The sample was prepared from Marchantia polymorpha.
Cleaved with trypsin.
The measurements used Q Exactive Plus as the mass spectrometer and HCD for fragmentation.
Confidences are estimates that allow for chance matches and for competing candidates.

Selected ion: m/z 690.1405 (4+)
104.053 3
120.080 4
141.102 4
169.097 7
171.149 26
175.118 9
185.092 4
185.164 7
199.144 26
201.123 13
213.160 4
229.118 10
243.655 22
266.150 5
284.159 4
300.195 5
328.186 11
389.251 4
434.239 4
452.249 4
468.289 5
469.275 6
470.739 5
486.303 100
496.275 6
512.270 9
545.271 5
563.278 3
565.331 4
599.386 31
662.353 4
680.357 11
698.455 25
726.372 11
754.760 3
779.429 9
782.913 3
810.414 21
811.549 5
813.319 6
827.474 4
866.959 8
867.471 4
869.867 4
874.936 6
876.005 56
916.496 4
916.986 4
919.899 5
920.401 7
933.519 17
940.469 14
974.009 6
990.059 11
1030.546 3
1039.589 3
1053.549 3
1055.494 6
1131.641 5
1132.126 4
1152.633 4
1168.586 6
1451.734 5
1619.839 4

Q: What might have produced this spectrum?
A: VVEPAPSVIDPTLRDELDIVIPTIR [firm]

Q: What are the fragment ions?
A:
- int. PA-CO, 141.102
- int. PA, 169.097
- a2, 171.149
- y1, 175.118
- int. PS, 185.092
- int. VI-CO, 185.164
- b2, 199.144
- int. VE-CO, 201.123
- int. VI, 213.160
- int. VE, 229.118
- y4++, 243.655
- int. PAP, 266.150
- int. PSV, 284.159
- y5++, 300.195
- b3, 328.186
- y3, 389.251
- int. PAPSV, 452.249
- y4-H2O, 468.289
- y4-NH3, 469.275
- y4, 486.303
- b5, 496.275
- int. PSVID, 512.270
- int. PAPSVI, 565.331
- y5, 599.386
- b7-H2O, 662.353
- b7, 680.357
- y6, 698.455
- y20+++, 754.760
- b8, 779.429
- y14++, 827.474
- y15++, 876.005
- b17++, 916.496
- y16++, 933.519
- b18++, 974.009
- y17++, 990.059
- b19++, 1030.546
- y18++, 1039.589
- y20++, 1131.641

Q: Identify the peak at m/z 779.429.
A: The ion observed at m/z 779.429 is b8. It represents the first 8 residues (VVEPAPSV), charge 1+.

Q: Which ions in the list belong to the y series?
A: y1, y3, y4, y5, y6, y14, y15, y16, y17, y18 and y20.